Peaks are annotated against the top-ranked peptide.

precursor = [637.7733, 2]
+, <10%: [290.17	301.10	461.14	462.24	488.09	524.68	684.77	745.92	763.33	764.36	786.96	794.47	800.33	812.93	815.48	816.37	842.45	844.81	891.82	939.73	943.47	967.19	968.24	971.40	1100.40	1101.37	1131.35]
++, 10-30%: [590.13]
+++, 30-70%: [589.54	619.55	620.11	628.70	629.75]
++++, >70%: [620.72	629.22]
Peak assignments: [(290.17, "y2 +DR"), (524.68, "y9^2"), (1100.40, "b10"), (968.24, "b9-17"), (842.45, "a8"), (629.22, "precursor-18^2"), (1101.37, "b10 isotope")]
Candidate: QVHFDGEGDDR 0.95
Modified residues: none
Calculated monoisotopic mass: 1273.5323 Da
Matched intensity: 25%
From protein: General transcription and DNA repair factor IIH subunit SSL1 (SSL1, Q04673)
Position in protein: 25-35
Protein's organism: Saccharomyces cerevisiae
Neutral mass: 1273.532 Da
Stretches of unproven order: Q1-V2, H3-D9

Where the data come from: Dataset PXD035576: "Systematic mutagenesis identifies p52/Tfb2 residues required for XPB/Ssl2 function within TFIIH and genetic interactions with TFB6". Taxon: Saccharomyces cerevisiae. Digestion enzyme: trypsin. For these measurements the instrument was Orbitrap Eclipse. MS2 resolution: low (0.5 m/z tolerance).